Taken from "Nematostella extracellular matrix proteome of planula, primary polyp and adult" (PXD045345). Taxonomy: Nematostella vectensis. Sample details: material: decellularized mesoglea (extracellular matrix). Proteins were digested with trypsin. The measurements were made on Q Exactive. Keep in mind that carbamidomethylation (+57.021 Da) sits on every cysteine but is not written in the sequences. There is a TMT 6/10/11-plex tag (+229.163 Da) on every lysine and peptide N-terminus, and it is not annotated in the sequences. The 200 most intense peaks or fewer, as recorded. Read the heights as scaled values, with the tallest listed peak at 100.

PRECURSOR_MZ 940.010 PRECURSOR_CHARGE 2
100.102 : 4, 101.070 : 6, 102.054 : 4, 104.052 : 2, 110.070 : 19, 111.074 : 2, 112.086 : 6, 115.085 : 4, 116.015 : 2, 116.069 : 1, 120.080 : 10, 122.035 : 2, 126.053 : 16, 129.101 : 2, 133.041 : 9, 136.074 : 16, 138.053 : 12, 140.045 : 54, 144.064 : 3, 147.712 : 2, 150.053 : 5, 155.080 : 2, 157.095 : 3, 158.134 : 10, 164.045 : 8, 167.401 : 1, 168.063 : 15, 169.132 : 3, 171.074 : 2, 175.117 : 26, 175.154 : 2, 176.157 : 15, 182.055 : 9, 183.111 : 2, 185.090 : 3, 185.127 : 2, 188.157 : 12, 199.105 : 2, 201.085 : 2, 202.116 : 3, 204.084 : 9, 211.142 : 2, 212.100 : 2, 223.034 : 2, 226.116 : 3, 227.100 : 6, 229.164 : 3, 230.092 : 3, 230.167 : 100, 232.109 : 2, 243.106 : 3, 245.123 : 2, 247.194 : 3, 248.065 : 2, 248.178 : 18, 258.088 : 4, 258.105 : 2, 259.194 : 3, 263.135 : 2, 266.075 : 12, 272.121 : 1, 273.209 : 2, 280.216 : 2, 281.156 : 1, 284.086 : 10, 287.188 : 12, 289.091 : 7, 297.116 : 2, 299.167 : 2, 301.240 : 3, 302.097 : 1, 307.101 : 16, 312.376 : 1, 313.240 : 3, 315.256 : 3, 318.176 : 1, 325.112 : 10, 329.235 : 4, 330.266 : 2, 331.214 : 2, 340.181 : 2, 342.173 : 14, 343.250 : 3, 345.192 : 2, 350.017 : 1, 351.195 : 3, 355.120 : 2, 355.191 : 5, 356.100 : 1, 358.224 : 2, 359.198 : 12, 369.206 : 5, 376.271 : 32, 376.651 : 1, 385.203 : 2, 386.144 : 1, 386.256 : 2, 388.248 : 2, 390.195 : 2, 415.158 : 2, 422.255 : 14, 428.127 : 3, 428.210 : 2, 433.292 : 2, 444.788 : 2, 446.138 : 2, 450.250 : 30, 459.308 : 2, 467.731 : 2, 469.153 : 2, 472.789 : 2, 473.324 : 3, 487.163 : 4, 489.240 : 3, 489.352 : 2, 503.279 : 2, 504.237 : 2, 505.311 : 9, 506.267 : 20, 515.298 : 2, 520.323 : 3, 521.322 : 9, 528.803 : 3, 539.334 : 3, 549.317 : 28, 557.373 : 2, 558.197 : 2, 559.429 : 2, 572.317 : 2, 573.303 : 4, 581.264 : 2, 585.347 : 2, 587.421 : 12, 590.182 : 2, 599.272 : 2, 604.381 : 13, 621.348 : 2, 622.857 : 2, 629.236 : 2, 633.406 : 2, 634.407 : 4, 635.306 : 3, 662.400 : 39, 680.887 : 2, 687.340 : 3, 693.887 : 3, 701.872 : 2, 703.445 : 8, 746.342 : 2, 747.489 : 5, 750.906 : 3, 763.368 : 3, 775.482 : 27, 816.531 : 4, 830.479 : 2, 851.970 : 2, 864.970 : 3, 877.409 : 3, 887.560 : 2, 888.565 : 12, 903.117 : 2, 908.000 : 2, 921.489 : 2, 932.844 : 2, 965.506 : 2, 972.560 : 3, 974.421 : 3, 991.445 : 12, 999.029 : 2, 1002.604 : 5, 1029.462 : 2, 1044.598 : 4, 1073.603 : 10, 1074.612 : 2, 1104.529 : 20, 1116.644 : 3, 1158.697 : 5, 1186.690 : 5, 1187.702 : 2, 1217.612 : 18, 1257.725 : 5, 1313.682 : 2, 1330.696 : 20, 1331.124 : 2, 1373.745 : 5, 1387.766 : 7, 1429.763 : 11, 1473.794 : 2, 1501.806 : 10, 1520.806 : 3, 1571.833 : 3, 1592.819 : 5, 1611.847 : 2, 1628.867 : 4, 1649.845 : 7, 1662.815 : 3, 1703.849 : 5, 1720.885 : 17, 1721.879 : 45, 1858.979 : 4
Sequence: GYVLIINNQEFPSR
ID confidence: 0.99
Modified residues: only the fixed ones; Formula: C83[13C]4H136N21[15N]O24; Monoisotopic mass: 1878.0202 Da; Share of listed intensity explained: 41%; Bonds covered: 12 of 13; Protein's organism: Nematostella vectensis; Measured neutral mass: 1878.005 Da; Order taken from the database: P12-S13
Marked peaks:
101.070,Q immonium
102.054,E immonium
112.086,R-NH3 immonium
120.080,F immonium
136.074,Y immonium
175.117,y1
230.167,whole tag
245.123,y2-NH3
259.194,a1
287.188,b1
342.173,y3-NH3
359.198,y3
422.255,a2
450.250,b2
489.240,y4-NH3
506.267,y4
521.322,a3
549.317,b3
634.407,a4
635.306,y5
662.400,b4
746.342,y6-NH3
747.489,a5
763.368,y6
775.482,b5
877.409,y7
888.565,b6
974.421,y8-NH3
991.445,y8
1002.604,b7
1104.529,y9
1116.644,b8
1217.612,y10
1330.696,y11
1373.745,b10
1429.763,y12
1520.806,b11
1592.819,y13